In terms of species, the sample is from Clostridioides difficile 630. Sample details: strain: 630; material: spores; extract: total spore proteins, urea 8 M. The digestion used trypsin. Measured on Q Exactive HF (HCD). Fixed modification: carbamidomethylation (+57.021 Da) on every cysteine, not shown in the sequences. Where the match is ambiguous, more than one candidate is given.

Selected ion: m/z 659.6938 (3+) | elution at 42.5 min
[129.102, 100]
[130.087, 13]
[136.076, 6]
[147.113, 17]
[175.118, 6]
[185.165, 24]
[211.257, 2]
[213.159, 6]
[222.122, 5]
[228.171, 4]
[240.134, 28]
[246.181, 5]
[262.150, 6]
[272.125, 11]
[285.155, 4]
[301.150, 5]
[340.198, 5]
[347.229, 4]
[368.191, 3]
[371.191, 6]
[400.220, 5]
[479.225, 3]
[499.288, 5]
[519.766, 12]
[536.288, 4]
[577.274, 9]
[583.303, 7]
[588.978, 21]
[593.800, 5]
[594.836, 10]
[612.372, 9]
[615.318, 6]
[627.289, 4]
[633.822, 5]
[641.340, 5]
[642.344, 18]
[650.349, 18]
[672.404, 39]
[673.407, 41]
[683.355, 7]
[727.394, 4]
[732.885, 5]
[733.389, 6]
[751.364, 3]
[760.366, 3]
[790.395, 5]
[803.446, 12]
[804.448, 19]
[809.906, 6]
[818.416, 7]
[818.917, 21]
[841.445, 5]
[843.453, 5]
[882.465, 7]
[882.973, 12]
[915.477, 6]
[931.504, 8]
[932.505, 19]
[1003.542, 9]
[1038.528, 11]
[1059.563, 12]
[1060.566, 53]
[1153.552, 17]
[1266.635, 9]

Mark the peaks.
129.102 (y1-H2O+), 130.087 (y1-NH3+), 136.076 (Imm-Y), 147.113 (y1+), 185.165 (a2+), 213.159 (b2+), 228.171 (y2-H2O+), 246.181 (y2+), 272.125 (int. GDV), 301.150 (int. KGD), 347.229 (y3+), 371.191 (int. GDVV), 400.220 (int. VKGD), 519.766 (y9++), 577.274 (y10++), 583.303 (b12-NH3++), 588.978 (y16+++), 612.372 (b6+), 633.822 (y11++), 683.355 (y12++), 732.885 (y13++), 733.389 (y13++ M+1), 790.395 (y14++), 809.906 (y15-H2O++), 818.917 (y15++), 882.973 (y16++), 932.505 (y17++), 1038.528 (y9+), 1153.552 (y10+), 1266.635 (y11+)

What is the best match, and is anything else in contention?
  LVKGDVVIN(deam)GADRYETVK, probability 99%